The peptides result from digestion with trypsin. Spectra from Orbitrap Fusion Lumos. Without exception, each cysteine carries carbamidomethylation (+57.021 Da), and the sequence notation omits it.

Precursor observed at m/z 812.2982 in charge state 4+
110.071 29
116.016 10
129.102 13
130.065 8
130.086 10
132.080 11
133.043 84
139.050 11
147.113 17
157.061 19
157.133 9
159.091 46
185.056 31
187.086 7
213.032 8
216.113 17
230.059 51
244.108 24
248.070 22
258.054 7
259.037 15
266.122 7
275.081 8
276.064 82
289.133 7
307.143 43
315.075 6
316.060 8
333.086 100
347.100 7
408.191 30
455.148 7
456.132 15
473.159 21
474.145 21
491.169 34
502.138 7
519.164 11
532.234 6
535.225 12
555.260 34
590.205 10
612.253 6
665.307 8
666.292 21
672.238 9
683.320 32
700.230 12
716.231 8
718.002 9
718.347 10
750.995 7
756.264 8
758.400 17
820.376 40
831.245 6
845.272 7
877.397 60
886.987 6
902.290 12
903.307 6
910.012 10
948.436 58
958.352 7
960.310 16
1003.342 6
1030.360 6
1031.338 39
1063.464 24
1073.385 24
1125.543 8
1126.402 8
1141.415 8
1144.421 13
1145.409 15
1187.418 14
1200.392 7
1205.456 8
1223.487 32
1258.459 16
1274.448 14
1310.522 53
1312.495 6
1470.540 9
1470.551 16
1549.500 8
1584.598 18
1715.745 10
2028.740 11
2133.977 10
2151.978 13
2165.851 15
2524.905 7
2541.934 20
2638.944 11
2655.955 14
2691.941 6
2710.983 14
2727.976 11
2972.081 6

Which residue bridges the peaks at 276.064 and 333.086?
The gap equals 57.022 and corresponds to glycine (G), which has a residue mass of 57.021.

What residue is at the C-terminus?
Lysine, i.e. K.

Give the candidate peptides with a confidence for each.
1. CDGWADCTDHSDELNCSCDAGHQFTCK [99%]

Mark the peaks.
110.071 Imm-H | 129.102 y1-H2O | 130.086 y1-NH3 | 133.043 a1 | 147.113 y1 | 159.091 Imm-W | 216.113 int. GW-CO | 244.108 int. GW | 248.070 a2 | 258.054 b2-H2O | 266.122 int. HQ | 275.081 int. NC | 276.064 b2 | 289.133 y2-H2O | 307.143 y2 | 315.075 b3-H2O | 333.086 b3 | 347.100 int. ADC | 408.191 y3 | 491.169 a4 | 519.164 b4 | 532.234 y9++ | 555.260 y4 | 590.205 b5 | 612.253 y10++ | 665.307 y5-H2O | 666.292 y5-NH3 | 683.320 y5 | 820.376 y6 | 877.397 y7 | 910.012 y23+++ | 948.436 y8 | 960.310 b16-NH3++ | 1003.342 b17-H2O++ | 1063.464 y9 | 1200.392 b10-H2O | 1223.487 y10 | 1310.522 y11 | 1470.540 b25++ | 1470.551 y12 | 1549.500 b13 | 1584.598 y13 | 2165.851 y18 | 2524.905 y21-NH3 | 2541.934 y21 | 2638.944 y22-H2O | 2691.941 b23 | 2710.983 y23-NH3 | 2727.976 y23

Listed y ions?
y1, y2, y3, y4, y5, y6, y7, y8, y9, y10, y11, y12, y13, y18, y21 and y23.